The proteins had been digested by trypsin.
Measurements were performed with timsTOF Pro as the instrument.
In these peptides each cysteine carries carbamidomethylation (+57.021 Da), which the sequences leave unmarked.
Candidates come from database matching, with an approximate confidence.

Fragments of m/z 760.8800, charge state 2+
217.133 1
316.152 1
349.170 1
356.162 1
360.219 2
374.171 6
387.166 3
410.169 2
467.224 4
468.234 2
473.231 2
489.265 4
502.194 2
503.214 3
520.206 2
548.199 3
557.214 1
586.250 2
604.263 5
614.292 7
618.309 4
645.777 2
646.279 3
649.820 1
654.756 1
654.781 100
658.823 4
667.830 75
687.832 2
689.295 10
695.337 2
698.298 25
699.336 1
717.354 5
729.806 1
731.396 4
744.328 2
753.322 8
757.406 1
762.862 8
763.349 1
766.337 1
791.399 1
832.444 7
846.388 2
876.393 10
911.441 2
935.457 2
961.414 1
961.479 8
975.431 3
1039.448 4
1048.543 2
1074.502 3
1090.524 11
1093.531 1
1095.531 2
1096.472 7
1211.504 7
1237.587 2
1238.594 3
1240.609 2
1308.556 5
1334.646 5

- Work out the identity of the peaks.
  360.219 → y3
489.265 → y4
618.309 → y5
731.396 → y6
832.444 → y7
961.479 → y8
1090.524 → y9
1237.587 → y10
1334.646 → y11
667.830 → y11^2+
717.354 → y12^2+
658.823 → y11-H2O^2+
356.162 → internal PFE-H2O
374.171 → internal PFE
503.214 → internal PFEE
604.263 → internal PFEET
1238.594 → y10 isotope

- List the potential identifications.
  SVPFEETLEEVNK (near certain, 99%)

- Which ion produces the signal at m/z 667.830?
  m/z 667.830 corresponds to y11^2+, i.e. the last 11 residues (PFEETLEEVNK), charge 2+.